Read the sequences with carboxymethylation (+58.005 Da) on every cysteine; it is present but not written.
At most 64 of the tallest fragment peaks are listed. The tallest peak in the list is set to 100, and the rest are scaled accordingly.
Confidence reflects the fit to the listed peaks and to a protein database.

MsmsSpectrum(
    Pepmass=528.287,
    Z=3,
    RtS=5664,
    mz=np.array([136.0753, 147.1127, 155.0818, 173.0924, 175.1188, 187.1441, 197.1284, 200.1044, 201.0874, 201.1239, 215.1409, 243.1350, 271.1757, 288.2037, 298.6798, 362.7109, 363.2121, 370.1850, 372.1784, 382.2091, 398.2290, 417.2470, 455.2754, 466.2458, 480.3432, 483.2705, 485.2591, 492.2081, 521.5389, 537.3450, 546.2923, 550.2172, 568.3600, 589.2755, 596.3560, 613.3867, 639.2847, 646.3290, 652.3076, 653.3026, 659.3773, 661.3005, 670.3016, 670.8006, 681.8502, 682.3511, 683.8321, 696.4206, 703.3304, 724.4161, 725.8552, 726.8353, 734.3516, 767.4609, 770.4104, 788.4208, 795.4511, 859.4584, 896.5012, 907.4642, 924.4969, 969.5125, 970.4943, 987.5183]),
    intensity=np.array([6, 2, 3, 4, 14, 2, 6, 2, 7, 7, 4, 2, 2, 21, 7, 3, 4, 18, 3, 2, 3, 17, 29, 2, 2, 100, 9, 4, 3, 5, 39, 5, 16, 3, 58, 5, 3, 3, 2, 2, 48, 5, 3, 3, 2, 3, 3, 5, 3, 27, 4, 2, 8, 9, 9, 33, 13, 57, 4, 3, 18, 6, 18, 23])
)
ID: [Formyl]-RANLLQAEIEELR
Match probability: 80%
Observed mass: 1581.839 Da
Peak identities: int. AE-CO (173.0924) | y1 (175.1188) | int. QA (200.1044) | int. AE (201.0874) | int. EI-CO (215.1409) | int. EI (243.1350) | y2-NH3 (271.1757) | y2 (288.2037) | b5++ (298.6798) | b6++ (362.7109) | b3 (370.1850) | int. EIE (372.1784) | b7++ (398.2290) | y3 (417.2470) | a4 (455.2754) | b4-NH3 (466.2458) | b4 (483.2705) | y8-H2O++ (485.2591) | y4 (546.2923) | a5 (568.3600) | b5 (596.3560) | y5 (659.3773) | a6 (696.4206) | b6 (724.4161) | a7 (767.4609) | y6-H2O (770.4104) | y6 (788.4208) | b7 (795.4511) | y7 (859.4584) | a8 (896.5012) | b8-NH3 (907.4642) | b8 (924.4969) | y8-H2O (969.5125) | y8-NH3 (970.4943) | y8 (987.5183)

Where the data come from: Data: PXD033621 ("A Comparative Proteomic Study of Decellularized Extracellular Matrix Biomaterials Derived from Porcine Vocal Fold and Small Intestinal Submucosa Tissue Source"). Derived from Sus scrofa. Sample conditions: material: vocal fold; treatment: decellularized. Protein cleavage by trypsin. The mass spectrometer was Orbitrap Fusion.